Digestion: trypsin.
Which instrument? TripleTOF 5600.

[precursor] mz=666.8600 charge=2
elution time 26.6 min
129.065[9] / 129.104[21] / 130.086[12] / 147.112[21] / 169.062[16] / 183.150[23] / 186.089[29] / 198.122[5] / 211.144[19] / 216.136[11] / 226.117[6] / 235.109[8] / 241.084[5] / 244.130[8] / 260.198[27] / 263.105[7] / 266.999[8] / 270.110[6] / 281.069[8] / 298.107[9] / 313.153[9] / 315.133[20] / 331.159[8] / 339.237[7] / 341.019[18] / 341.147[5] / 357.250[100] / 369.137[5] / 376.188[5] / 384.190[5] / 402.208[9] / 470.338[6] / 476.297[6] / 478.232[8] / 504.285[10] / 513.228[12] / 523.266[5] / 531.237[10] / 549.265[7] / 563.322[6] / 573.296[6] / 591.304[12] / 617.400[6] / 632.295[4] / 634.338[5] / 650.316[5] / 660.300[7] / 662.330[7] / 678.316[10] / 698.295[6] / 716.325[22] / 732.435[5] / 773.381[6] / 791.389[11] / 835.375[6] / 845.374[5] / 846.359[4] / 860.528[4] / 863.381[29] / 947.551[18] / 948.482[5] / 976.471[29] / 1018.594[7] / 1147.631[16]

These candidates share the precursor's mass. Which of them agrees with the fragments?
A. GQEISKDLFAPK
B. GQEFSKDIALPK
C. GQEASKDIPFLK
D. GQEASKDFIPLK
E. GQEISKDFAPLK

Answer: D
b and y ions that find a matching peak: 5 for A, 7 for B, 11 for C, 15 for D and 8 for E.

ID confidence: 0.99
Fragment matches: 129.104 is y1-H2O, 130.086 is y1-NH3, 147.112 is y1, 169.062 is b2-NH3, 183.150 is internal IP-CO, 186.089 is b2, 198.122 is internal SK-H2O, 211.144 is internal IP, 216.136 is internal SK, 235.109 is internal DF-CO, 244.130 is internal KD, 260.198 is y2, 263.105 is internal DF, 298.107 is b3-NH3, 313.153 is internal SKD-H2O, 315.133 is b3, 331.159 is internal SKD, 339.237 is y3-H2O, 357.250 is y3, 369.137 is b4-NH3, 376.188 is internal DFI, 470.338 is y4, 478.232 is internal SKDF, 504.285 is internal KDFI, 617.400 is y5, 716.325 is b7, 732.435 is y6, 845.374 is b8-H2O, 846.359 is b8-NH3, 860.528 is y7, 863.381 is b8, 947.551 is y8, 948.482 is a9, 976.471 is b9, 1018.594 is y9, 1147.631 is y10